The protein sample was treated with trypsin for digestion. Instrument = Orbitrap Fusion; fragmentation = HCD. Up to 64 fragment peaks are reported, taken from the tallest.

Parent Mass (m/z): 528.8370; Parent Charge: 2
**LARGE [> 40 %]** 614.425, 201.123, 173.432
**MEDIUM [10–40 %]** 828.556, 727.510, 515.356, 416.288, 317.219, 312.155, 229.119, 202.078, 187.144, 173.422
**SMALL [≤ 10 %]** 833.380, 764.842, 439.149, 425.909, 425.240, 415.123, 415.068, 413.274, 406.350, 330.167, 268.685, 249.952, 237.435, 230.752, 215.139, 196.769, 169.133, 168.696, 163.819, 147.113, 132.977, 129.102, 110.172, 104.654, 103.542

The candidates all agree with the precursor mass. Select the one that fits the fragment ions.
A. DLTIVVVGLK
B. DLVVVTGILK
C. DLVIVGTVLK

Option A, DLTIVVVGLK. Matched b and y ions stand at 9 for A, 3 for B and 3 for C.

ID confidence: very high, 99%
Ions assigned: {"y1-H2O": 129.10, "y1": 147.11, "LT-CO internal": 187.14, "a2": 201.12, "LT internal": 215.14, "b2": 229.12, "b3-H2O": 312.16, "y3": 317.22, "b3": 330.17, "TIVV internal": 413.27, "y4": 416.29, "b4-H2O": 425.24, "y5": 515.36, "y6": 614.43, "y7": 727.51, "y8": 828.56}